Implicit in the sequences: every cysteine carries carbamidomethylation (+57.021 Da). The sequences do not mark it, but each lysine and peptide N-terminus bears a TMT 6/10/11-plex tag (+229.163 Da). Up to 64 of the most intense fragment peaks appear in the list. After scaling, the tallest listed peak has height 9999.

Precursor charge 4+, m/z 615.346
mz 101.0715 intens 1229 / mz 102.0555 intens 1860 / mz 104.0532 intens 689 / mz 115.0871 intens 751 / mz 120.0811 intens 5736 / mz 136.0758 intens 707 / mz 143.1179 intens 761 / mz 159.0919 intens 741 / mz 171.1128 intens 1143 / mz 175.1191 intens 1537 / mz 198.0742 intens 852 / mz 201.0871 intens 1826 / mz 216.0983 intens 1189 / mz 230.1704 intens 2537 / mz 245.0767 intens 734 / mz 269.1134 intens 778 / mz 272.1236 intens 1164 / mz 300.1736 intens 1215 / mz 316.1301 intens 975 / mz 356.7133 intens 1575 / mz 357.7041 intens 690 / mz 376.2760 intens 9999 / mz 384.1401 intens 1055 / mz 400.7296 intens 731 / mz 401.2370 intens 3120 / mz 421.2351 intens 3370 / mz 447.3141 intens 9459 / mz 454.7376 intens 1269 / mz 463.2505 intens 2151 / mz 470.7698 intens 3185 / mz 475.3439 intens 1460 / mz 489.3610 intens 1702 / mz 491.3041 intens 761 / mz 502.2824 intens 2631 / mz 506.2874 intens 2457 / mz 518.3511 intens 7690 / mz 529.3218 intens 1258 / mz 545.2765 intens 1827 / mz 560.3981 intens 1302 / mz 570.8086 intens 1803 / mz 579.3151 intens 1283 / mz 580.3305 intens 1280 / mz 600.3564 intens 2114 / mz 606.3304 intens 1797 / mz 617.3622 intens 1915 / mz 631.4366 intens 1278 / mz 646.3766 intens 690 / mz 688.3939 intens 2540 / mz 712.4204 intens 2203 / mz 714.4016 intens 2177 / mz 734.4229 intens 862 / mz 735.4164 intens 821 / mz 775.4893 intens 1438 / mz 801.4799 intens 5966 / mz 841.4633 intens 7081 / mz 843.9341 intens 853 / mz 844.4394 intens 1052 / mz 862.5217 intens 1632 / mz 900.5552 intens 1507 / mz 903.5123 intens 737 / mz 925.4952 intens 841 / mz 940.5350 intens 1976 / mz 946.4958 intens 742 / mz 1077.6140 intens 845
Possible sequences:
1. SQGPLEVAEAAVSQSSGLAAK [99%]
Modified residues: only the fixed ones
Elemental formula: C100[13C]8H182N26[15N]2O36
Monoisotopic mass: 2457.3481 Da
Intensity explained: 42%
Observed mass: 2457.355 Da
Stretches of unproven order: S1-G3, P4-L5, A8-V12, S13-Q14, S16-G17
Ion assignments:
101.0715 → imm Q
102.0555 → imm E
230.1704 → cleaved tag
272.1236 → int. AEA
376.2760 → y1
447.3141 → y2
502.2824 → b3
518.3511 → y3
580.3305 → y10-NH3++
631.4366 → y4
712.4204 → b5
775.4893 → y6
841.4633 → b6
862.5217 → y7
940.5350 → b7
1077.6140 → y9

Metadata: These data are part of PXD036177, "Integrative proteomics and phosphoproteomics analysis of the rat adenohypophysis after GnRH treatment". Organism(s): Rattus norvegicus. Experimental condition: material: adenohypophysis; multiplexed conditions: negative control and GnRH (gonadorelin) treated. Proteolysis was carried out with trypsin. How were the spectra acquired? On Q Exactive HF, using HCD.